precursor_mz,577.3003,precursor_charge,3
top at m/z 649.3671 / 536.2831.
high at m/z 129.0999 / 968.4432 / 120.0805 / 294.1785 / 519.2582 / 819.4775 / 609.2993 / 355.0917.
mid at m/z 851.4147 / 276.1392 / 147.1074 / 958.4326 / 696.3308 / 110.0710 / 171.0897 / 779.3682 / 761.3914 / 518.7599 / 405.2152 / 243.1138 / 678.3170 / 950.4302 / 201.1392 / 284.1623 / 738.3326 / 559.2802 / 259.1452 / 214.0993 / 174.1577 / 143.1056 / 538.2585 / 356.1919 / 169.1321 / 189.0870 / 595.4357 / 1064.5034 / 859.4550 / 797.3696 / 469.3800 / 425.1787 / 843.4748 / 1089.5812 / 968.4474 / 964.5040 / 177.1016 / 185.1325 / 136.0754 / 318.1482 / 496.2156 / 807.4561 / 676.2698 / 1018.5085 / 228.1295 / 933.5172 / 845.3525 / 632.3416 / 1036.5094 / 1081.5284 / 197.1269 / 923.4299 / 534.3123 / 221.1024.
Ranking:
1. IATHDASTNGLINQFK | high
Mods: none; Elemental formula: C75H120N22O25; Error: -0.2 ppm; Backbone bonds with an ion: 9 of 15; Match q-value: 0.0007; Measured neutral mass: 1728.879 Da; Order not shown by the fragments: I1-D5, N13-Q14, F15-K16
Fragment assignments:
| m/z | ion |
|---|---|
| 294.18 | y2 |
| 536.28 | y4 |
| 649.37 | y5 |
| 819.48 | y7 |
| 933.52 | y8 |
| 538.26 | b5 |
| 609.30 | b6 |
| 696.33 | b7 |
| 968.44 | b10 |
| 1081.53 | b11 |
| 405.22 | y3-NH3 |
| 519.26 | y4-NH3 |
| 632.34 | y5-NH3 |
| 678.32 | b7-H2O |
| 779.37 | b8-H2O |
| 950.43 | b10-H2O |
| 1064.50 | b11-NH3 |
| 189.09 | internal ST |
| 356.19 | internal INQ |
| 425.18 | internal ATHD |
| 110.07 | H immonium |
| 120.08 | F immonium |

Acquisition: The protein sample was treated with trypsin for digestion.